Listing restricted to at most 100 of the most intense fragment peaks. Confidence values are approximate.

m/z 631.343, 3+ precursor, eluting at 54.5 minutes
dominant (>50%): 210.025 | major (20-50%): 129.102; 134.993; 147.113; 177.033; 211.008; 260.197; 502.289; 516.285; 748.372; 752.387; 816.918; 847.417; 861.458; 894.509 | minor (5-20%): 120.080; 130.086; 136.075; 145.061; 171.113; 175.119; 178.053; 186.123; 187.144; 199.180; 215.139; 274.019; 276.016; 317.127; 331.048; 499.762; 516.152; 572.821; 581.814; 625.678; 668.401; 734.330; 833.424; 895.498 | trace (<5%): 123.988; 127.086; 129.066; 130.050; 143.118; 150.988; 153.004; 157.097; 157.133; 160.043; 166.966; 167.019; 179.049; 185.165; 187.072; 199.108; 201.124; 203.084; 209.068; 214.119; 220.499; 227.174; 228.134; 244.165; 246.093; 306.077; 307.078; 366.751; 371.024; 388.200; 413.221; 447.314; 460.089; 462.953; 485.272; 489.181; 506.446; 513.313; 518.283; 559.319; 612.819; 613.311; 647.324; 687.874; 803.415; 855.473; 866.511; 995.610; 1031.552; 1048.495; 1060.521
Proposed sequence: LLGREVPEHITEEELK
Probability correct: 99%
Mods: none | Monoisotopic mass: 1891.0051 Da | Explained intensity: 44% | Bond coverage: 10 of 15 | Protein: tRNA methyltransferase 10 homolog C (TRMT10C, Q7L0Y3) | Position in protein: 103-118 | Observed mass: 1891.007 Da | Stretches of unproven order: G3-V6, P7-E8
Ion assignments: 129.102 y1-H2O; 130.086 y1-NH3; 147.113 y1; 199.180 a2; 227.174 b2; 260.197 y2; 489.181 int(TEEE); 499.762 y8++; 516.285 b9++; 518.283 y4; 572.821 b10++; 612.819 y10++; 625.678 p-NH3+++; 647.324 y5; 668.401 b6; 687.874 b12++; 748.372 y6; 752.387 b13++; 816.918 b14++; 833.424 y14++; 861.458 y7; 866.511 a8; 894.509 b8; 1031.552 b9

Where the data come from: The sample derives from Homo sapiens. Sample conditions: strain: HEK293; material: cells; method: affinity purification LC-MS/MS, Q Exactive. Protease: trypsin. Fragmentation mode: HCD.